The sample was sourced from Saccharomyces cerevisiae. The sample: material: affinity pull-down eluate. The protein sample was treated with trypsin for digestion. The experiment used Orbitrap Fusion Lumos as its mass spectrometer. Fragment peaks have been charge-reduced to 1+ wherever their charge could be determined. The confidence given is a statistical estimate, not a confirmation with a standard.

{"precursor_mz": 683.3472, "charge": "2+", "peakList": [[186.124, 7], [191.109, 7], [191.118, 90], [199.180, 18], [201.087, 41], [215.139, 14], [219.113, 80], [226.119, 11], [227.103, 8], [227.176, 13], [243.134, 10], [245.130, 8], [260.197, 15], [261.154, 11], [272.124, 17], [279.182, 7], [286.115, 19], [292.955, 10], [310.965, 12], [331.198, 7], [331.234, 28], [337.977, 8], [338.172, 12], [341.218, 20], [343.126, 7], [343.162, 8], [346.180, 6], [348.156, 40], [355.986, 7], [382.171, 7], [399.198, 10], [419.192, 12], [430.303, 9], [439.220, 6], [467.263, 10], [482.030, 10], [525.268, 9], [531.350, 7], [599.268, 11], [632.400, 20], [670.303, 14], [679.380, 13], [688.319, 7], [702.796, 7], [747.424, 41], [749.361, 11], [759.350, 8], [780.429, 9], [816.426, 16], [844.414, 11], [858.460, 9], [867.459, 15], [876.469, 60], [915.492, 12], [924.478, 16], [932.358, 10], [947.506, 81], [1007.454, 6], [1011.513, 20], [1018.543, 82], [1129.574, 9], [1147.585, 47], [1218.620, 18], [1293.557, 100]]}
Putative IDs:
1) FAEAAEDTTVAIK (99%)
Mods: none
Molecular formula: C60H96N14O22
Bonds covered: 11 of 12
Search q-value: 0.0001
Organism: Saccharomyces cerevisiae
Fragment ions: [(191.12, "a2"), (1018.54, "y10"), (947.51, "y9"), (219.11, "b2"), (876.47, "y8"), (1147.59, "y11"), (747.42, "y7"), (201.09, "internal-AE"), (348.16, "b3"), (331.23, "y3"), (632.40, "y6"), (1218.62, "y12"), (272.12, "internal-AEA"), (260.20, "y2"), (419.19, "b4"), (858.46, "y8-18"), (430.30, "y4"), (1129.57, "y11-18"), (343.16, "internal-AEAA"), (531.35, "y5")]